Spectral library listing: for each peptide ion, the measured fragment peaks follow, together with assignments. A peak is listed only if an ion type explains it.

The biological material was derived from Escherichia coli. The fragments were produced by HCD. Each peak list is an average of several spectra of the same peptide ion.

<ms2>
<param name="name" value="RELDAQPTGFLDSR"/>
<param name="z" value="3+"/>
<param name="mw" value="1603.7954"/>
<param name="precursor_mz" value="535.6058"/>
<ions>
<Peak mz="120.081" intensity="100" ion="immonium F"/>
<Peak mz="141.066" intensity="11" ion="internal TG-H2O"/>
<Peak mz="158.092" intensity="9" ion="y1-NH3+"/>
<Peak mz="159.076" intensity="65" ion="internal TG"/>
<Peak mz="171.113" intensity="22" ion="internal PT-CO"/>
<Peak mz="175.119" intensity="30" ion="y1+"/>
<Peak mz="177.102" intensity="20" ion="internal GF-CO"/>
<Peak mz="181.097" intensity="8" ion="internal PT-H2O"/>
<Peak mz="187.071" intensity="36" ion="internal DA"/>
<Peak mz="199.108" intensity="14" ion="internal PT"/>
<Peak mz="200.103" intensity="8" ion="internal AQ"/>
<Peak mz="205.097" intensity="12" ion="internal GF"/>
<Peak mz="245.124" intensity="5" ion="y2-NH3+"/>
<Peak mz="262.151" intensity="91" ion="y2+"/>
<Peak mz="377.178" intensity="13" ion="y3+"/>
<Peak mz="399.234" intensity="9" ion="b3+"/>
<Peak mz="490.262" intensity="18" ion="y4+"/>
<Peak mz="514.261" intensity="87" ion="b4+"/>
<Peak mz="585.300" intensity="51" ion="b5+"/>
<Peak mz="637.330" intensity="12" ion="y5+"/>
<Peak mz="685.362" intensity="25" ion="a6+"/>
<Peak mz="694.351" intensity="43" ion="y6+"/>
<Peak mz="696.332" intensity="8" ion="b6-NH3+"/>
<Peak mz="713.357" intensity="64" ion="b6+"/>
<Peak mz="795.399" intensity="24" ion="y7+"/>
<Peak mz="874.440" intensity="17" ion="y8-H2O+"/>
<Peak mz="892.451" intensity="44" ion="y8+"/>
</ions>
</ms2>
P(correct): 99%

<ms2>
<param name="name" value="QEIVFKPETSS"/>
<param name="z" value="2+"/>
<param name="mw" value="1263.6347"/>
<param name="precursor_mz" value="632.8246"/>
<ions>
<Peak mz="101.071" intensity="42" ion="a1+"/>
<Peak mz="102.056" intensity="25" ion="immonium E"/>
<Peak mz="106.050" intensity="26" ion="y1+"/>
<Peak mz="120.081" intensity="38" ion="immonium F"/>
<Peak mz="193.081" intensity="24" ion="y2+"/>
<Peak mz="230.113" intensity="53" ion="a2+"/>
<Peak mz="240.098" intensity="60" ion="b2-H2O+"/>
<Peak mz="241.081" intensity="24" ion="b2-NH3+"/>
<Peak mz="258.109" intensity="84" ion="b2+"/>
<Peak mz="328.149" intensity="25" ion="internal PET"/>
<Peak mz="353.183" intensity="36" ion="b3-H2O+"/>
<Peak mz="354.166" intensity="46" ion="b3-NH3+"/>
<Peak mz="371.194" intensity="26" ion="b3+"/>
<Peak mz="452.249" intensity="23" ion="b4-H2O+"/>
<Peak mz="453.234" intensity="29" ion="b4-NH3+"/>
<Peak mz="520.224" intensity="100" ion="y5+"/>
<Peak mz="599.319" intensity="19" ion="b5-H2O+"/>
<Peak mz="623.820" intensity="65" ion="p-H2O++"/>
<Peak mz="648.318" intensity="43" ion="y6+"/>
<Peak mz="795.389" intensity="52" ion="y7+"/>
<Peak mz="894.456" intensity="35" ion="y8+"/>
<Peak mz="1007.534" intensity="19" ion="y9+"/>
</ions>
</ms2>
P(correct): 99%

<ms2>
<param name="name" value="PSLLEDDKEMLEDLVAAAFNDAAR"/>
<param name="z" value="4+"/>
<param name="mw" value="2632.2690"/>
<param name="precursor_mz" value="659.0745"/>
<ions>
<Peak mz="185.093" intensity="14" ion="b2+"/>
<Peak mz="280.168" intensity="15" ion="b3-H2O+"/>
<Peak mz="298.178" intensity="19" ion="b3+"/>
<Peak mz="317.196" intensity="28" ion="y3+"/>
<Peak mz="432.223" intensity="19" ion="y4+"/>
<Peak mz="540.306" intensity="14" ion="b5+"/>
<Peak mz="546.268" intensity="64" ion="y5+"/>
<Peak mz="693.334" intensity="88" ion="y6+"/>
<Peak mz="758.344" intensity="100" ion="b13++"/>
<Peak mz="764.372" intensity="66" ion="y7+"/>
<Peak mz="805.893" intensity="16" ion="b14-H2O++"/>
<Peak mz="806.394" intensity="27" ion="b14-H2O++ 13C"/>
<Peak mz="814.893" intensity="31" ion="b14++"/>
<Peak mz="835.410" intensity="54" ion="y8+"/>
<Peak mz="906.448" intensity="60" ion="y9+"/>
</ions>
</ms2>
P(correct): 99%

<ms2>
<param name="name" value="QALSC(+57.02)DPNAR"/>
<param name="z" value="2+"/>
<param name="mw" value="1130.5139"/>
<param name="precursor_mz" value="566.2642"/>
<ions>
<Peak mz="101.071" intensity="11" ion="a1+"/>
<Peak mz="172.108" intensity="19" ion="a2+"/>
<Peak mz="175.119" intensity="17" ion="y1+"/>
<Peak mz="182.093" intensity="20" ion="b2-H2O+"/>
<Peak mz="183.078" intensity="6" ion="b2-NH3+"/>
<Peak mz="200.103" intensity="17" ion="b2+"/>
<Peak mz="295.177" intensity="6" ion="b3-H2O+"/>
<Peak mz="296.161" intensity="9" ion="b3-NH3+"/>
<Peak mz="313.187" intensity="17" ion="b3+"/>
<Peak mz="366.654" intensity="7" ion="y6++"/>
<Peak mz="383.192" intensity="13" ion="b4-NH3+"/>
<Peak mz="457.252" intensity="100" ion="y4+"/>
<Peak mz="557.256" intensity="59" ion="p-H2O++"/>
<Peak mz="572.279" intensity="27" ion="y5+"/>
<Peak mz="732.311" intensity="31" ion="y6+"/>
<Peak mz="819.340" intensity="60" ion="y7+"/>
<Peak mz="932.426" intensity="28" ion="y8+"/>
<Peak mz="1003.453" intensity="7" ion="y9+"/>
</ions>
</ms2>
P(correct): 99%